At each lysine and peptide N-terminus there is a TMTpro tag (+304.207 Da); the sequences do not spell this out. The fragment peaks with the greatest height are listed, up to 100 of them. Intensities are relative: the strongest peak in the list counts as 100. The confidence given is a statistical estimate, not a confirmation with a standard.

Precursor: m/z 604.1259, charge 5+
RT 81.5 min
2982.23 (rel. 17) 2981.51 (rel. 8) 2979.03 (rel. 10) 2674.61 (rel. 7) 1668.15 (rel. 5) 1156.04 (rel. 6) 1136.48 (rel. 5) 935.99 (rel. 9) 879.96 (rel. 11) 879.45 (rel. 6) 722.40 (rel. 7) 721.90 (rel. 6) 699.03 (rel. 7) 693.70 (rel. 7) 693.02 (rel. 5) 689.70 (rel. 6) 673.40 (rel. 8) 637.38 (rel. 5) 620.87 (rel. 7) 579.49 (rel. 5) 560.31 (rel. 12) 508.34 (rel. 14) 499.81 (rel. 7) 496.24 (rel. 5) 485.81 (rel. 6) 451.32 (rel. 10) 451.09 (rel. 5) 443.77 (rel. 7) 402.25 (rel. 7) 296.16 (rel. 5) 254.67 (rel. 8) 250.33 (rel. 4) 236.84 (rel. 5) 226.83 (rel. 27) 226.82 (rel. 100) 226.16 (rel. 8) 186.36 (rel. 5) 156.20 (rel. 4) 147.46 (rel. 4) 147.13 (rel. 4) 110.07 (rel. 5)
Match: ARPQQILESDAEDIHSWVEGK, fairly high, 90%
PTMs: only the fixed ones
Chemical formula: C120[13C]14H212N32[15N]4O42
Mass error: +0.7 ppm
Bond coverage: 9 of 20
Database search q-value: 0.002
Measured neutral mass: 3015.593 Da
Explained peaks: [(110.07, "immonium H"), (226.16, "y1²⁺"), (254.67, "y2²⁺"), (451.32, "y1"), (499.81, "b6²⁺"), (508.34, "y2"), (620.87, "b8²⁺"), (637.38, "y3"), (699.03, "b16³⁺"), (721.90, "b10²⁺"), (722.40, "b10²⁺ M+1"), (879.45, "b13²⁺"), (879.96, "b13²⁺ M+1"), (935.99, "b14²⁺")]

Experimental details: The proteins had been digested by trypsin. Analysis was carried out on Orbitrap Fusion Lumos.